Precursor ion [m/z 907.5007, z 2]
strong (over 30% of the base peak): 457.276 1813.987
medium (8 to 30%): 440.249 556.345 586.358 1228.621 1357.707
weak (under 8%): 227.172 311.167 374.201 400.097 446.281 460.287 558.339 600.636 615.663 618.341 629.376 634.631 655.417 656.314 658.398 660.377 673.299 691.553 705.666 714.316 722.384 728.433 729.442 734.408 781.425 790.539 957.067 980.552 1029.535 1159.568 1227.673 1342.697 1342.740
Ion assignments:
y4	457.276
y5 +V	556.345
y6 +V	655.417
y12	1228.621
b5	586.358
b7 +AA	728.433
b11	1159.568
b13 +VV	1357.707
y4-NH3	440.249
p	1813.987
Proposed sequence: VPYLLAADNAMVVPVNK
Reliability: probable, 90%
Mods: none; Elemental formula: C83H136N20O23S; Theoretical neutral mass: 1812.9808 Da; Precursor mass error: +3.3 ppm; Share of listed intensity explained: 61%; Bonds covered: 5 of 16; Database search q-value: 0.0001; Protein: Cytochrome c oxidase subunit 2 (coxB, A0A0H3CF54); Taxon: Caulobacter vibrioides; Residues whose order the peaks leave open: V1-L5, D8-M11, P14-K17

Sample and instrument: The sample derives from Caulobacter vibrioides NA1000. Sample details: strain: NA1000; medium: PYE. Protein digestion was performed with trypsin. MS/MS acquired on timsTOF Pro.